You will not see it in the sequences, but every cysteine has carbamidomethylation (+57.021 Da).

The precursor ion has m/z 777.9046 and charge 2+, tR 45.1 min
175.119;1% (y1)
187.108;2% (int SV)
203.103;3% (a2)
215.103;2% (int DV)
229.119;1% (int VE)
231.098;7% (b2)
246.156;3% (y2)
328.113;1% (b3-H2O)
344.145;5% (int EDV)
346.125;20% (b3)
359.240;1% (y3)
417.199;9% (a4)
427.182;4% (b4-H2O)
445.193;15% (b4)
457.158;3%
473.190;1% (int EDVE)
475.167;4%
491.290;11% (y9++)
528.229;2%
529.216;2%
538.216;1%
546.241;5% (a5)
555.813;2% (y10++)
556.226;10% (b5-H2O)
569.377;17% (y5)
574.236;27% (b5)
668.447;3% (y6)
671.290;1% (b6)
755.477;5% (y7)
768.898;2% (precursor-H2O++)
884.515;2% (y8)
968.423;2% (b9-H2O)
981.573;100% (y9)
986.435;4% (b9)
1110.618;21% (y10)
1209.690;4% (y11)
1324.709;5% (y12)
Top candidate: TEDVEPQ(deam)SVPLLAR - confident
Theoretical neutral mass: 1553.7937 Da
Error: +0.6 ppm
Share of listed intensity explained: 96%
Backbone bonds with an ion: 11 of 13
Protein: Receptor-type tyrosine-protein phosphatase alpha (PTPRA, P18433)
Location: 197-210
Measured neutral mass: 1553.795 Da

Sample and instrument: The sample under study is from Homo sapiens. The proteins had been digested by trypsin. Frag. method: HCD.